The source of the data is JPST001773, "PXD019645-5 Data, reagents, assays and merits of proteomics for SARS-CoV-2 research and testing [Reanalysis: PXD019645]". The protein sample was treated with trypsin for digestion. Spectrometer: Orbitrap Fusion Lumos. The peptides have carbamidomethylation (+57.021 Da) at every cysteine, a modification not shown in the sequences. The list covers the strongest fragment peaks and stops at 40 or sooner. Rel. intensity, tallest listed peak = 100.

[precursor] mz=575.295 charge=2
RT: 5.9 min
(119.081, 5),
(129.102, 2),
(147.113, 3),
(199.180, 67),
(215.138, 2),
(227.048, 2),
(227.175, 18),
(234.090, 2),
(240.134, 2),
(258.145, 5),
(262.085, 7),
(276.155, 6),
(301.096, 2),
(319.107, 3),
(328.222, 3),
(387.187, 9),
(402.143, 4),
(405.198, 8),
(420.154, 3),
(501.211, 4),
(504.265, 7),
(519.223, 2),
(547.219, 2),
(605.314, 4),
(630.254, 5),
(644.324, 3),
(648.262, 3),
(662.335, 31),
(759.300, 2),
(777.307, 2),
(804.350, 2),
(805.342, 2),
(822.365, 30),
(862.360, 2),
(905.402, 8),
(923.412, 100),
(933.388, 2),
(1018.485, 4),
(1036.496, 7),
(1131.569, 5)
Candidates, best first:
#1 LITCGTVEEK: 99%
Modified residues: only the fixed ones
Chemical formula: C48H84N12O18S
Calculated mass: 1148.5747 Da
Precursor neutral mass: 1148.575 Da
Ions assigned: y1 at 147.113 | y2 at 276.155 | y3 at 405.198 | y4 at 504.265 | y5 at 605.314 | y6 at 662.335 | y7 at 822.365 | y8 at 923.412 | y9 at 1036.496 | b2 at 227.175 | b3 at 328.222 | y1-H2O at 129.102 | y2-H2O at 258.145 | y3-H2O at 387.187 | y6-H2O at 644.324 | y7-H2O at 804.350 | y7-NH3 at 805.342 | y8-H2O at 905.402 | y9-H2O at 1018.485 | a2 at 199.180 | internal IT at 215.138 | internal TC-CO at 234.090 | internal TC at 262.085 | internal TCG-H2O at 301.096 | internal TCG at 319.107 | internal TCGT at 420.154